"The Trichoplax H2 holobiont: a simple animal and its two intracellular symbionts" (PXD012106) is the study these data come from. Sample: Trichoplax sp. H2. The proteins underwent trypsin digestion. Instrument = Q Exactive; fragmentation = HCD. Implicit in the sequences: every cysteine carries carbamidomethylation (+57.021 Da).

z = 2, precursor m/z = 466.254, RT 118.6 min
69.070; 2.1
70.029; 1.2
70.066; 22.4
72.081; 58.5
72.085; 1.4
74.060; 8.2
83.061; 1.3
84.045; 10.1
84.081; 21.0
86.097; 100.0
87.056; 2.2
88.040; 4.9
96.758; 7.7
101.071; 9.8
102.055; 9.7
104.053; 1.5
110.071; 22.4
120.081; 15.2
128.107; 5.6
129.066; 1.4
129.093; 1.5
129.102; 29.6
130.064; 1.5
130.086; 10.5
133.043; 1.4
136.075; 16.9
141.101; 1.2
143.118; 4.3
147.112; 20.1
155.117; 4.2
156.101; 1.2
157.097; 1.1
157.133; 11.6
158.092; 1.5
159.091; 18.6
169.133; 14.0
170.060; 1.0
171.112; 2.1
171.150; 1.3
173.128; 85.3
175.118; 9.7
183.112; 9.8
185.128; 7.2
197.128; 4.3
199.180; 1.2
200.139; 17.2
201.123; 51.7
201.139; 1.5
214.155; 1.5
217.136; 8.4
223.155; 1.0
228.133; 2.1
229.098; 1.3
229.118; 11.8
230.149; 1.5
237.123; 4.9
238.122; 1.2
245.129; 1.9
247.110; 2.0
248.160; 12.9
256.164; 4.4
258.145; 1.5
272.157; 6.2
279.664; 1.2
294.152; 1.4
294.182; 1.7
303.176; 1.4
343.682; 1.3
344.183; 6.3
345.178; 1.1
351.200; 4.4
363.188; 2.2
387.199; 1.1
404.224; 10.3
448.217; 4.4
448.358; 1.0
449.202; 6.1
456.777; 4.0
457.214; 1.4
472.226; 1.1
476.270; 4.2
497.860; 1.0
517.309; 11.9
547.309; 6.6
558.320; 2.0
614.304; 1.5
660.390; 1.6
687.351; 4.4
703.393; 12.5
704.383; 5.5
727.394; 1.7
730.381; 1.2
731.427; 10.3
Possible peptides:
- VEWLTQR | very likely, 95%
Modifications: none; Calculated mass: 930.4923 Da; Bonds covered: 5 of 6; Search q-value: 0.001; Neutral mass: 930.493 Da
Assignments: 175.12 [y1 +R], 303.18 [y2 +Q], 404.22 [y3 +T], 517.31 [y4 +L], 703.39 [y5 +W], 229.12 [b2 +VE], 158.09 [y1-17], 343.68 [y5-17^2], 201.12 [a2], 387.20 [a3], 72.08 [imm. V], 74.06 [imm. T], 84.05 [imm. E-18], 86.10 [imm. L/I], 101.07 [imm. Q], 102.06 [imm. E], 159.09 [imm. W]